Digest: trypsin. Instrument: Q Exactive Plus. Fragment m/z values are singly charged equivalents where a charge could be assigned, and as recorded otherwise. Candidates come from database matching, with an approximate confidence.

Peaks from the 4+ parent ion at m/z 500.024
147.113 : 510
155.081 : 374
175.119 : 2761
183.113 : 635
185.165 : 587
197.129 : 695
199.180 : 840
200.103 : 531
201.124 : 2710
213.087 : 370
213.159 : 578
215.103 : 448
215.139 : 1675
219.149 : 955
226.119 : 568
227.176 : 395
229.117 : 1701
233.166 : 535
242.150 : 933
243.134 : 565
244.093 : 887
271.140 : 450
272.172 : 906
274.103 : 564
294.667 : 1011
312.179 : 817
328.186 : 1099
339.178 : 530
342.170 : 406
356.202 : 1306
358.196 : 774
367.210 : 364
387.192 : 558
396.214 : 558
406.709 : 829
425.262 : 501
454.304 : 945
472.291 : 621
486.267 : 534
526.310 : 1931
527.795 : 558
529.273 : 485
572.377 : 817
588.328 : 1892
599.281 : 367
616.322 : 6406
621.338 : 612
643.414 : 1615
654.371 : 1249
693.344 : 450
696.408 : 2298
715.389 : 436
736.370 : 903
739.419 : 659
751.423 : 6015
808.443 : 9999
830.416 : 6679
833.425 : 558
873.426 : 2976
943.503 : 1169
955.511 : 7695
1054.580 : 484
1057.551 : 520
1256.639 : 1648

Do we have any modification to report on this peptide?
No reportable modification.

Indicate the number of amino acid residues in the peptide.
The peptide has 17 residues.

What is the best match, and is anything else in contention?
QRAPYVDIVFGPQTLHR
Confidence: 0.98

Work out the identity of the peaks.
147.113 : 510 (?)
155.081 : 374 (int GP)
175.119 : 2761 (y(1))
183.113 : 635 (?)
185.165 : 587 (int IV-CO)
197.129 : 695 (int TL-H2O)
199.180 : 840 (?)
200.103 : 531 (?)
201.124 : 2710 (int DI-CO)
213.087 : 370 (?)
213.159 : 578 (int IV)
215.103 : 448 (int VD)
215.139 : 1675 (int TL)
219.149 : 955 (?)
226.119 : 568 (int PQ)
227.176 : 395 (?)
229.117 : 1701 (int DI)
233.166 : 535 (?)
242.150 : 933 (?)
243.134 : 565 (?)
244.093 : 887 (?)
271.140 : 450 (?)
272.172 : 906 (?)
274.103 : 564 (?)
294.667 : 1011 (?)
312.179 : 817 (y(2))
328.186 : 1099 (int VDI)
339.178 : 530 (b(3)-NH3)
342.170 : 406 (?)
356.202 : 1306 (b(3))
358.196 : 774 (b(6)^2)
367.210 : 364 (y(6)-H2O^2)
387.192 : 558 (?)
396.214 : 558 (y(7)-NH3^2)
406.709 : 829 (b(7)-H2O^2)
425.262 : 501 (y(3))
454.304 : 945 (?)
472.291 : 621 (?)
486.267 : 534 (?)
526.310 : 1931 (y(4))
527.795 : 558 (y(9)^2)
529.273 : 485 (?)
572.377 : 817 (?)
588.328 : 1892 (a(5))
599.281 : 367 (?)
616.322 : 6406 (b(5))
621.338 : 612 (?)
643.414 : 1615 (?)
654.371 : 1249 (y(5))
693.344 : 450 (?)
696.408 : 2298 (?)
715.389 : 436 (b(6))
736.370 : 903 (?)
739.419 : 659 (?)
751.423 : 6015 (y(6))
808.443 : 9999 (y(7))
830.416 : 6679 (b(7))
833.425 : 558 (?)
873.426 : 2976 (?)
943.503 : 1169 (b(8))
955.511 : 7695 (y(8))
1054.580 : 484 (y(9))
1057.551 : 520 (?)
1256.639 : 1648 (?)

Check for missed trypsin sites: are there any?
Uncut after R2; total 1.

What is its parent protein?
tRNA-2-methylthio-N(6)-dimethylallyladenosine synthase (miaB, A0A2J0NT78), residues 94 to 110.

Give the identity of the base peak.
The annotation at m/z 808.443 is y(7), which stands for the last 7 residues (GPQTLHR), charge 1+.